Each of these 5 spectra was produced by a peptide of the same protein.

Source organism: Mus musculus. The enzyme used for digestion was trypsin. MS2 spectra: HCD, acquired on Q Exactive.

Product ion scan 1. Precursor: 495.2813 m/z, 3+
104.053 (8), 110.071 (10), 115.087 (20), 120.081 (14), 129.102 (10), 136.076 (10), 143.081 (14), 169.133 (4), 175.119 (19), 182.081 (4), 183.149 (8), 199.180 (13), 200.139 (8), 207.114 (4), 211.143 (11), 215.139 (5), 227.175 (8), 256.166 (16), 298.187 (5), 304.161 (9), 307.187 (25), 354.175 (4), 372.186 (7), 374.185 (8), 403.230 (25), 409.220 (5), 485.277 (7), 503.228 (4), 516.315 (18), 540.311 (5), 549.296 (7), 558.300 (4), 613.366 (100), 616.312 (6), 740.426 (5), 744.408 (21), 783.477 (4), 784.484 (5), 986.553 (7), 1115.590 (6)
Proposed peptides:
1. AAILEK[+114.0429]MPLVER: secure, 99%
Fragment ions:
104.053 8 imm(M)
110.071 10 n/a
115.087 20 a2
120.081 14 n/a
129.102 10 n/a
136.076 10 n/a
143.081 14 b2
169.133 4 n/a
175.119 19 y1
182.081 4 n/a
183.149 8 internal-PL-CO
199.180 13 internal-IL-CO
200.139 8 n/a
207.114 4 n/a
211.143 11 internal-PL
215.139 5 n/a
227.175 8 internal-IL
256.166 16 b3
298.187 5 n/a
304.161 9 y2
307.187 25 y5++
354.175 4 internal-EK[+114.0429]-H2O
372.186 7 internal-EK[+114.0429]
374.185 8 internal-K[+114.0429]M
403.230 25 y3
409.220 5 n/a
485.277 7 n/a
503.228 4 internal-EK[+114.0429]M
516.315 18 y4
540.311 5 n/a
549.296 7 y8-H2O++
558.300 4 y8++
613.366 100 y5
616.312 6 internal-LEK[+114.0429]M
740.426 5 b6
744.408 21 y6
783.477 4 n/a
784.484 5 n/a
986.553 7 y7
1115.590 6 y8

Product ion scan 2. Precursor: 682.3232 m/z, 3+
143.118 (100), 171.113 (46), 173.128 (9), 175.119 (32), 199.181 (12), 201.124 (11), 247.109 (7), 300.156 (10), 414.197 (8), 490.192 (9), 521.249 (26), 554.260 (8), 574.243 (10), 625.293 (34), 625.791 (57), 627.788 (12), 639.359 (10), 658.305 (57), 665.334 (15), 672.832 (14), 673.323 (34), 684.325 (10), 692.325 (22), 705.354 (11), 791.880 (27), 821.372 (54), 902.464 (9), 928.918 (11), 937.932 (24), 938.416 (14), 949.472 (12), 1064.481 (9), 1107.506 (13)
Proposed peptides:
1. AVEYNTLFQK[+114.0429]YDHM[+15.9949]R: secure, 99%
Fragment ions:
143.118 100 a2
171.113 46 b2
173.128 9 n/a
175.119 32 y1
199.181 12 n/a
201.124 11 n/a
247.109 7 n/a
300.156 10 b3
414.197 8 n/a
490.192 9 n/a
521.249 26 n/a
554.260 8 y7++
574.243 10 y4
625.293 34 n/a
625.791 57 n/a
627.788 12 y8++
639.359 10 n/a
658.305 57 n/a
665.334 15 n/a
672.832 14 n/a
673.323 34 n/a
684.325 10 y9++
692.325 22 n/a
705.354 11 n/a
791.880 27 y11++
821.372 54 n/a
902.464 9 n/a
928.918 11 y13-H2O++
937.932 24 y13++
938.416 14 n/a
949.472 12 n/a
1064.481 9 n/a
1107.506 13 y7

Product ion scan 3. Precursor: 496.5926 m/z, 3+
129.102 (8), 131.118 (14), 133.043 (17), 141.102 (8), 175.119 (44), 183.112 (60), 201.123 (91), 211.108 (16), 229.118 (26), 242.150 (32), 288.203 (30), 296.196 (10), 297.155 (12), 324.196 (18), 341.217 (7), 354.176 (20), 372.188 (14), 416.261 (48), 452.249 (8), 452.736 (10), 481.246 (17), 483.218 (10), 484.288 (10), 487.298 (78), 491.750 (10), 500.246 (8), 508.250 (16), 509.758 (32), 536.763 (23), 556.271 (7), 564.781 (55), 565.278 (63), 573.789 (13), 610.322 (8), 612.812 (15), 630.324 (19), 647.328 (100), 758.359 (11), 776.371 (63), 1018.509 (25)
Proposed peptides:
1. EVIQK[+114.0429]EC[+57.0215]AQIR: secure, 99%
Fragment ions:
129.102 8 n/a
131.118 14 n/a
133.043 17 imm(C(cam))
141.102 8 n/a
175.119 44 y1
183.112 60 n/a
201.123 91 a2
211.108 16 b2-H2O
229.118 26 b2
242.150 32 internal-IQ
288.203 30 y2
296.196 10 n/a
297.155 12 n/a
324.196 18 n/a
341.217 7 internal-VIQ
354.176 20 internal-K[+114.0429]E-H2O
372.188 14 internal-K[+114.0429]E
416.261 48 y3
452.249 8 b4-H2O
452.736 10 n/a
481.246 17 n/a
483.218 10 n/a
484.288 10 internal-IQK[+114.0429]
487.298 78 y4
491.750 10 n/a
500.246 8 internal-QK[+114.0429]E
508.250 16 n/a
509.758 32 y7++
536.763 23 b8++
556.271 7 n/a
564.781 55 y8-H2O++
565.278 63 y8-NH3++
573.789 13 y8++
610.322 8 n/a
612.812 15 n/a
630.324 19 y9++
647.328 100 y5
758.359 11 y6-H2O
776.371 63 y6
1018.509 25 y7

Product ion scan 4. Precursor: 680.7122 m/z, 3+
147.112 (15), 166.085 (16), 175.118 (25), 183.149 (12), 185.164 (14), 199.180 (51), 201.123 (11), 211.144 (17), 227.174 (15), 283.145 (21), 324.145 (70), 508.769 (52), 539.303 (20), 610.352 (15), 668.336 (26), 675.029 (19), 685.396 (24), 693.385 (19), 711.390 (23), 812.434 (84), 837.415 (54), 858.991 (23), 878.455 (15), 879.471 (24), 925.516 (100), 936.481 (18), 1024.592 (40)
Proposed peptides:
1. WHIDTILHVLTTAGAHVR: secure, 99%
Fragment ions:
147.112 15 n/a
166.085 16 n/a
175.118 25 y1
183.149 12 n/a
185.164 14 n/a
199.180 51 internal-IL-CO
201.123 11 n/a
211.144 17 n/a
227.174 15 internal-IL
283.145 21 n/a
324.145 70 b2
508.769 52 b8++
539.303 20 y5
610.352 15 n/a
668.336 26 n/a
675.029 19 precursor-NH3+++
685.396 24 n/a
693.385 19 y7-H2O
711.390 23 y7
812.434 84 y8
837.415 54 n/a
858.991 23 y16++
878.455 15 n/a
879.471 24 b7
925.516 100 y9
936.481 18 n/a
1024.592 40 y10

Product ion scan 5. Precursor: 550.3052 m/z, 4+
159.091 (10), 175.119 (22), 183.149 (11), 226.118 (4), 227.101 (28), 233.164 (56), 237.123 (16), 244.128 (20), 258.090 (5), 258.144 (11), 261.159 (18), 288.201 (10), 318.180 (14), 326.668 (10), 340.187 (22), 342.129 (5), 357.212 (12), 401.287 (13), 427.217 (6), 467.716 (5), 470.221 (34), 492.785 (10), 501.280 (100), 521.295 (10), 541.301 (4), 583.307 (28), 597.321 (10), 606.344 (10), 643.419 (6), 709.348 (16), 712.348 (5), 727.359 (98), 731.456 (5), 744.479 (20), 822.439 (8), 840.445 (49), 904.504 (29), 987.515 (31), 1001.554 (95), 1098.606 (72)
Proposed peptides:
1. KDPELSGIFLPPC[+57.0215]TK[+114.0429]LLR: secure, 99%
Fragment ions:
159.091 10 n/a
175.119 22 y1
183.149 11 n/a
226.118 4 b2-H2O
227.101 28 b2-NH3
233.164 56 internal-IF-CO
237.123 16 n/a
244.128 20 b2
258.090 5 internal-PC[+57.0215]
258.144 11 internal-LSG
261.159 18 internal-IF
288.201 10 y2
318.180 14 internal-GIF
326.668 10 b6-H2O++
340.187 22 internal-PEL
342.129 5 internal-DPE
357.212 12 n/a
401.287 13 y3
427.217 6 internal-PELS
467.716 5 n/a
470.221 34 b4
492.785 10 n/a
501.280 100 y7++
521.295 10 n/a
541.301 4 y8-NH3++
583.307 28 b5
597.321 10 internal-PELSGI
606.344 10 y9++
643.419 6 y4
709.348 16 b7-H2O
712.348 5 n/a
727.359 98 b7
731.456 5 n/a
744.479 20 y5
822.439 8 b8-H2O
840.445 49 b8
904.504 29 y6
987.515 31 b9
1001.554 95 y7
1098.606 72 y8

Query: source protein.
AP-1 complex subunit gamma-like 2 (Ap1g2, O88512).

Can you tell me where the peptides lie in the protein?
EVIQKECAQIR (26-36), KDPELSGIFLPPCTKLLR (168-185), WHIDTILHVLTTAGAHVR (418-435), AVEYNTLFQKYDHMR (564-578), AAILEKMPLVER (579-590).

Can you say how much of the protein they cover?
Of the 791 residues in the protein, the peptides cover 74, or 9%.